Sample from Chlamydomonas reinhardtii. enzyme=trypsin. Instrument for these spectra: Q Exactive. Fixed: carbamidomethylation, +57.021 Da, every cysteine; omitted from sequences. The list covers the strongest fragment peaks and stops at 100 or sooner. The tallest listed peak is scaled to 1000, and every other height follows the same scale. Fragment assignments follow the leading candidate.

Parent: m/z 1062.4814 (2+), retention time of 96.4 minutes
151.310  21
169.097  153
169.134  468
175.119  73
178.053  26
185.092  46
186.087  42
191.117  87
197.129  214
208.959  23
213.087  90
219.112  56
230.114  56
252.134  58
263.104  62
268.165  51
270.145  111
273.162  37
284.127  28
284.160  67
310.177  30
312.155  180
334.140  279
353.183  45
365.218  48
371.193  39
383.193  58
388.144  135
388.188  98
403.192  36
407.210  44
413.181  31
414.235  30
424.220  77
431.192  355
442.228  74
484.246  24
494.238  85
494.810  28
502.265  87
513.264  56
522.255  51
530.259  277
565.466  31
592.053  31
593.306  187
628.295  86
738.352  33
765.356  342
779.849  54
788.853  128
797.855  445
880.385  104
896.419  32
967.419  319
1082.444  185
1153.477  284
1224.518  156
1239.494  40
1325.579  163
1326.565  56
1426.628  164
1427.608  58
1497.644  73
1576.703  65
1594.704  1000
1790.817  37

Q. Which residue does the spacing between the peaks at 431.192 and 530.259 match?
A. Difference 99.067, in line with valine (V) (residue mass 99.068).

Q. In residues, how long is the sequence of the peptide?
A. Its length is 21 residues.

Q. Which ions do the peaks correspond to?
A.
* 175.12 = y1 +R
* 407.21 = y3 +TM
* 494.24 = y4 +S
* 593.31 = y5 +V
* 765.36 = y7 +GD
* 880.39 = y8 +N(deam)
* 967.42 = y9 +S
* 1082.44 = y10 +D
* 1153.48 = y11 +A
* 1224.52 = y12 +A
* 1325.58 = y13 +T
* 1426.63 = y14 +T
* 1497.64 = y15 +A
* 1594.70 = y16 +P
* 797.86 = y16^2+
* 1790.82 = y18 +PV
* 219.11 = b2 +AF
* 334.14 = b3 +D
* 431.19 = b4 +P
* 530.26 = b5 +V
* 1576.70 = y16-H2O
* 788.85 = y16-H2O^2+
* 413.18 = b4-H2O
* 191.12 = a2
* 502.27 = a5
* 169.10 = internal-PA
* 169.13 = internal-PV-CO
* 185.09 = internal-DP-CO
* 197.13 = internal-PV
* 213.09 = internal-DP
* 252.13 = internal-PAT-H2O
* 263.10 = internal-FD
* 268.17 = internal-VPA
* 270.15 = internal-PAT
* 312.16 = internal-DPV
* 365.22 = internal-PVPA
* 371.19 = internal-PATT
* 442.23 = internal-PATTA
* 513.26 = internal-PATTAA

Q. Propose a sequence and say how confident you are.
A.
1) AFDPVPATTAADSN(deam)GDVSTMR (confidence 99%)